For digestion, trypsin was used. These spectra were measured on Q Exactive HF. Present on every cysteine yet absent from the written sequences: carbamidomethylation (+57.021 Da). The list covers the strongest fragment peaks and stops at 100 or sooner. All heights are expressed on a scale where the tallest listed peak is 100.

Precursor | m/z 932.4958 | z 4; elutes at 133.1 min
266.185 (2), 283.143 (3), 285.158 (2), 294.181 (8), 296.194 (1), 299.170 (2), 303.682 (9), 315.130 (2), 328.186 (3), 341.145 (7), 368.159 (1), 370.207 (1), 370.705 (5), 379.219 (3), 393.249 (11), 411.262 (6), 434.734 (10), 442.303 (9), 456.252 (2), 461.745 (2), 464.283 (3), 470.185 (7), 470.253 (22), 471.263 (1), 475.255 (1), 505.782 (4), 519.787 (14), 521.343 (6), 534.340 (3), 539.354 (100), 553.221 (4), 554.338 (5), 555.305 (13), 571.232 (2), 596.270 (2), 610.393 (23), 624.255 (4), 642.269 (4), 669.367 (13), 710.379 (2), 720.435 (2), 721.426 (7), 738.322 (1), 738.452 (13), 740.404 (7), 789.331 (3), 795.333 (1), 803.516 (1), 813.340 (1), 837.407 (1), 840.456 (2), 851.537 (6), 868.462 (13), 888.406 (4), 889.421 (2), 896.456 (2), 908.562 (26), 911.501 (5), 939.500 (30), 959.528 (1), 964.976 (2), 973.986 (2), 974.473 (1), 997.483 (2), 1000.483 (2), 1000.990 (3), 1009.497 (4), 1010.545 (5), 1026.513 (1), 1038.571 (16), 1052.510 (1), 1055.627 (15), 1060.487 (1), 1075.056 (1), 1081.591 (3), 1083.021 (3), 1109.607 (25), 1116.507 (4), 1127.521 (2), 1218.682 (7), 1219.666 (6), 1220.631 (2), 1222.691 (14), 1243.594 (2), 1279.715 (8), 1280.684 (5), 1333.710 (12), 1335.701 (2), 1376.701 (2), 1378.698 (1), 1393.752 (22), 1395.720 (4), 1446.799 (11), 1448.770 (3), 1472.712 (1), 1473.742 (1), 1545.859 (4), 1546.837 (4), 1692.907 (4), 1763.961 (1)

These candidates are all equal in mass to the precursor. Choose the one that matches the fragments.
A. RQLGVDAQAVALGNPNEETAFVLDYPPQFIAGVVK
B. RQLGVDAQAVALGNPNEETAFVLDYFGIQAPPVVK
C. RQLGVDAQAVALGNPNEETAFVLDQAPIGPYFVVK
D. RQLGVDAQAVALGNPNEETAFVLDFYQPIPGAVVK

Answer: B
How many b and y ions match? 22 for A, 27 for B, 21 for C and 22 for D.

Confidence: high, 99%
Annotated peaks:
y5: 539.354
b9: 939.500
y9: 908.562
b11: 1109.607
y6: 610.393
b14: 1393.752
b9^2+: 470.253
b10: 1038.571
y10: 1055.627
b12: 1222.691
b10^2+: 519.787
b6: 669.367
y7: 738.452
b8: 868.462
b11^2+: 555.305
y12: 1333.710
y13: 1446.799
internal-PPVV: 393.249
b8^2+: 434.734
y4: 442.303
b13: 1279.715
internal-PPV: 294.181
y11: 1218.682
internal-PNEE: 470.185
y7-17: 721.426
b7: 740.404
internal-PNE: 341.145
y8: 851.537
b7^2+: 370.705
a9: 911.501
b5: 554.338
y14: 1545.859
internal-PNEETA: 642.269
b20-17^2+: 1009.497
internal-VLD: 328.186
b21-17^2+: 1083.021
internal-LGN: 285.158
internal-DAQ: 315.130
b19-17^2+: 973.986
b9-17^2+: 461.745
internal-PNEET: 571.232
internal-QLG: 299.170
y16: 1763.961
internal-FVLD: 475.255
internal-AQAV: 370.207
internal-PVV: 296.194
internal-YFG: 368.159